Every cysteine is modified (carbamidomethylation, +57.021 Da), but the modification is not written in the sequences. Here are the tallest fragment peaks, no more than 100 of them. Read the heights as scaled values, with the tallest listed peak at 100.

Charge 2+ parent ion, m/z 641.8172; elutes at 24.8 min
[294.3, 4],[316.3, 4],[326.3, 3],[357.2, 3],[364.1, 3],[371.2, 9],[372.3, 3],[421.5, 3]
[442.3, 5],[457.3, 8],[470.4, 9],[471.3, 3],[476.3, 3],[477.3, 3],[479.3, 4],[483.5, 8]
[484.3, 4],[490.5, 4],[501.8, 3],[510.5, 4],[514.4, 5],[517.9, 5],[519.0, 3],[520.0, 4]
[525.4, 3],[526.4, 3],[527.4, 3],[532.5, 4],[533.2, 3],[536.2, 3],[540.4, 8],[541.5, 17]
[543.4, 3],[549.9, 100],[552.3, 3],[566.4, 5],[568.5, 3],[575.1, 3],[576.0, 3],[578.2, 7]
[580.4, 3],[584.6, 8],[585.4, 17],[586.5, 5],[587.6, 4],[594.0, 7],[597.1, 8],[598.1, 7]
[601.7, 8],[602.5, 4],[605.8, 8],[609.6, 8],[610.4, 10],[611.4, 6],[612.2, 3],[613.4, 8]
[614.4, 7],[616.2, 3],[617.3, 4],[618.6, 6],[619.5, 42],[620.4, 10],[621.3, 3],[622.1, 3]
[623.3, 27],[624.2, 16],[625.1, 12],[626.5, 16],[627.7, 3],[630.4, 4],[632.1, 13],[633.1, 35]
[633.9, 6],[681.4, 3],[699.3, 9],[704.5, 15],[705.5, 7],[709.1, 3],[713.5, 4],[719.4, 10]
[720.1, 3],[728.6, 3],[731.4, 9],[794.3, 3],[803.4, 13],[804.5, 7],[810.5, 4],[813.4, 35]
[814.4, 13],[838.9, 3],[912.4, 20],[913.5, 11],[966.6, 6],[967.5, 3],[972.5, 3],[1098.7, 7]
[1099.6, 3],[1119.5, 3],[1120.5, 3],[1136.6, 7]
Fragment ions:
294.3  y2
457.3  y3
585.4  y4
699.3  y5
813.4  y6
912.4  y7
549.9  y8^2+
371.2  b3
470.4  b4
1136.6  b9
566.4  b5-H2O
972.5  b8-NH3
442.3  a4
633.1  p-H2O^2+
372.3  b3 iso1
471.3  b4 iso1
586.5  y4 iso1
814.4  y6 iso1
913.5  y7 iso1
Candidate: LAWVNNQYM(ox)K
Reliability: very high
PTMs: oxidation on M9 | Formula: C58H87N15O16S | Mass error: +1.8 ppm | Share of listed intensity explained: 37% | Bonds covered: 8 of 9 | Species: Staphylococcus aureus | Precursor neutral mass: 1281.620 Da

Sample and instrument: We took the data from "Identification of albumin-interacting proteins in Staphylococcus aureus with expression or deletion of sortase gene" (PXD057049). The sample under study is from Staphylococcus aureus. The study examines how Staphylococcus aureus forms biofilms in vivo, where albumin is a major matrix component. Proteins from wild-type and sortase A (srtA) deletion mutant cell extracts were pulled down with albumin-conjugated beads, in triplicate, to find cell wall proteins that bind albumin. Sample conditions: genotype: srtA deletion; treatment: albumin bait; extract: albumin pull-down. The proteins were cleaved with trypsin. The mass spectrometer used was LTQ Orbitrap Elite, with CID as the fragmentation method. Low-resolution MS/MS; allow 0.5 m/z on fragment masses.